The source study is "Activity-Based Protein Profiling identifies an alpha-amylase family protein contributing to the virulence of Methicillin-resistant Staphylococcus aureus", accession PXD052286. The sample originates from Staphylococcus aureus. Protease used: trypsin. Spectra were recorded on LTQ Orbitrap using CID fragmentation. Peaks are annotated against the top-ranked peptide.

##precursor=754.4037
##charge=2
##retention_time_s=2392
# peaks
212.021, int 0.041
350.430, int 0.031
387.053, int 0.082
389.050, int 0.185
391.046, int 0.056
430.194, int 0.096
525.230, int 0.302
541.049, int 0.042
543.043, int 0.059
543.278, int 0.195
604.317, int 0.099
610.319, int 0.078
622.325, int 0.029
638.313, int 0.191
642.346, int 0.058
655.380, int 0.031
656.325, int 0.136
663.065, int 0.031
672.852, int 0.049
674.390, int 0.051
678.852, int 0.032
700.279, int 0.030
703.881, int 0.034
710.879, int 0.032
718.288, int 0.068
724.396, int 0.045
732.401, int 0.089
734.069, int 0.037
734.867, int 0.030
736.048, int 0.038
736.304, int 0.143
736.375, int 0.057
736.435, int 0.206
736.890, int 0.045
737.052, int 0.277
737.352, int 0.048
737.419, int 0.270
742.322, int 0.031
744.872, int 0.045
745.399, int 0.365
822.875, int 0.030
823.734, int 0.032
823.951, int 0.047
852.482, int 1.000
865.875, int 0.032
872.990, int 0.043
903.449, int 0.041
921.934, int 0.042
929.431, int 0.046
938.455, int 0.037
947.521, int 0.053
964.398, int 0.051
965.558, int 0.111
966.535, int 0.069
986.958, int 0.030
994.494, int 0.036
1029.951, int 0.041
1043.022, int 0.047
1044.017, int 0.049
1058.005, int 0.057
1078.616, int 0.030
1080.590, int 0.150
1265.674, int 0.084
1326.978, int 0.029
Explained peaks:
430.19  y4
525.23  b5-18
543.28  y5
638.31  b6-18
642.35  y6
656.33  b6
737.42  y7-18
745.40  parent-18^2
852.48  y8
947.52  b9-18
965.56  y9
1078.62  b10
1080.59  y10
1265.67  y12
Sequence: ELGQDIPLVIN[Ammonia-loss]GEK
Assignment confidence: fair
Next best: none
Measured neutral mass: 1506.793 Da